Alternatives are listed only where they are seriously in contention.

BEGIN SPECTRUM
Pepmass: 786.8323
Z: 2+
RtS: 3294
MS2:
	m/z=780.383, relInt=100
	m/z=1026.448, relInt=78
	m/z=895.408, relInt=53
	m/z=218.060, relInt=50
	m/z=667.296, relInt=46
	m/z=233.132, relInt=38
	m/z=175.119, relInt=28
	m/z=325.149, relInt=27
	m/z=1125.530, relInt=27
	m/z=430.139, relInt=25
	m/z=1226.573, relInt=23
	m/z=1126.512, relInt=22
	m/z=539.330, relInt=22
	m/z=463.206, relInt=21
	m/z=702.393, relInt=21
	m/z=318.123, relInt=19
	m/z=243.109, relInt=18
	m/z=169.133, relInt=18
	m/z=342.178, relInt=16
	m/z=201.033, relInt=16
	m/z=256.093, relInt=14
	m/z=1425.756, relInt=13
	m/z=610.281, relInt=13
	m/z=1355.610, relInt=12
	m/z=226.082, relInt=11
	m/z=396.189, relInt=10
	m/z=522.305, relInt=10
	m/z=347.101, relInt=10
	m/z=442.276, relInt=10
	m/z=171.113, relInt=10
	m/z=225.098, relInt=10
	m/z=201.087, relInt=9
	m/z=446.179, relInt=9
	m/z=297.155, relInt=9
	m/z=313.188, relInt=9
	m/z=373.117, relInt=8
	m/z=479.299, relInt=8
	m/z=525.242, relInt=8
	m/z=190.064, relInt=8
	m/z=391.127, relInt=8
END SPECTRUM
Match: GC[Carbamidomethyl]ETVMDLGFGAC[Carbamidomethyl]R
P(correct): 99%
Close rivals: -
Formula: C63H101N19O22S3
Precursor mass error: -1.9 ppm
Share of listed intensity explained: 63%
Cleavages seen: 10 of 13
Source protein: ATP phosphoribosyltransferase (MMYC01_208156, A0A175W0H8)
Residues whose order the peaks leave open: G1-C2, G11-C13
Ions assigned: 171.11 = int LG, 175.12 = y1, 190.06 = a2, 218.06 = b2, 318.12 = y2-NH3, 347.10 = b3, 373.12 = int C[Carbamidomethyl]ET-H2O, 391.13 = int C[Carbamidomethyl]ET, 430.14 = b4-H2O, 446.18 = y4-NH3, 463.21 = y4, 610.28 = y5, 667.30 = y6, 780.38 = y7, 895.41 = y8, 1026.45 = y9, 1125.53 = y10, 1226.57 = y11, 1355.61 = y12

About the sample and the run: This one is from Madurella mycetomatis. Conditions of this sample: strain: MM55; material: mycelia; treatment: iron limitation; time: 7 days; medium: iron-deplete yeast nitrogen base with glucose and glutamine, pH 6.5; extract: SDS lysate, FASP tryptic digest. Enzyme used for proteolysis: trypsin. Spectra were recorded on Q Exactive using HCD fragmentation.